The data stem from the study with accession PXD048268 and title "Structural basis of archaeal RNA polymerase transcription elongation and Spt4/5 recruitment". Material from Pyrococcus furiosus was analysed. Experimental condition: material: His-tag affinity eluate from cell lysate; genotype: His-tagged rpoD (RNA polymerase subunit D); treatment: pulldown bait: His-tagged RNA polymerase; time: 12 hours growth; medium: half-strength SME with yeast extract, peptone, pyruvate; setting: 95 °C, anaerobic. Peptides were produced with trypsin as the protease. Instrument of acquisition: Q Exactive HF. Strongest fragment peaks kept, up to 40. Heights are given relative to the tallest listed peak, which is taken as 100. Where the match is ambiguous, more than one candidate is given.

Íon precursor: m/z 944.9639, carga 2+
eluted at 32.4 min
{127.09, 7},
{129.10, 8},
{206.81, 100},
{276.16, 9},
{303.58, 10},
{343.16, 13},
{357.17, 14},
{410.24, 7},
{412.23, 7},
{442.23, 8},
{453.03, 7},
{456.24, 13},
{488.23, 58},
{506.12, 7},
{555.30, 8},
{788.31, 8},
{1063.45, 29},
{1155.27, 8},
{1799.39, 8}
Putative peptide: LGADVVVATPEGYEPDEK
Assignment confidence: 90%
Alternatives: none close
Molecular formula: C83H129N19O31 | Monoisotopic mass: 1887.9102 Da | Precursor mass error: +1.6 ppm | Cleavages seen: 5 of 17 | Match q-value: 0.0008 | Protein's organism: Pyrococcus furiosus | Neutral mass: 1887.913 Da
Annotation:
- y1-18, 129.10
- y2, 276.16
- internal GADV, 343.16
- b4, 357.17
- b5, 456.24
- y4, 488.23
- y9, 1063.45